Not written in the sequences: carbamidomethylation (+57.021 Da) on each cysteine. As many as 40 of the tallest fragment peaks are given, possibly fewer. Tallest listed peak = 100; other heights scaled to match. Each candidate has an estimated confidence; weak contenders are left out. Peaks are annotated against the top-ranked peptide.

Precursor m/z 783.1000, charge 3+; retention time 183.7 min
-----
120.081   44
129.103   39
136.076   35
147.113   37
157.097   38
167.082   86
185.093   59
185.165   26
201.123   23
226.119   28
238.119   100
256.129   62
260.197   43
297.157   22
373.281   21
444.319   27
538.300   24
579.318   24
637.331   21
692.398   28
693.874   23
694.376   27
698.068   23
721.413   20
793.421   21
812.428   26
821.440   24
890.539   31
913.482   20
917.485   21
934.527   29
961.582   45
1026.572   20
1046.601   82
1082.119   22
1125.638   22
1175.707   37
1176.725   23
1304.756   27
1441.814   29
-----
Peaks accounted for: b3-18 at 238.119, b2-18 at 167.082, y19^2 at 1046.601, b3 at 256.129, b2 at 185.093, y9 at 961.582, y2 at 260.197, y1-18 at 129.103, a2 at 157.097, y11 at 1175.707, y1 at 147.113, y8 at 890.539, y13 at 1441.814, PQ internal at 226.119, y12 at 1304.756, b13^2 isotope at 694.376, y4 at 444.319, b16-18^2 at 821.440, PQAQL internal at 538.300, y19^3 at 698.068, b13^2 at 693.874, y20^2 at 1082.119, APQ internal at 297.157, y21^2 at 1125.638, y3 at 373.281, b12^2 at 637.331, b8 at 793.421, y13^2 at 721.413
Shortlist:
1) PSAPQAQLIHETLATTMIAILK, probability 0.90
PTMs: none; Precursor mass error: -8.5 ppm; Protein: Dedicator of cytokinesis protein 11 (DOCK11, Q5JSL3); Neutral mass: 2346.278 Da

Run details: Sample organism: Homo sapiens. Sample details: run type: fraction series; strain: HEK293; material: cells; dose: 250 µg peptide; fraction: 06. Digestion was done with trypsin. Fragmentation: HCD.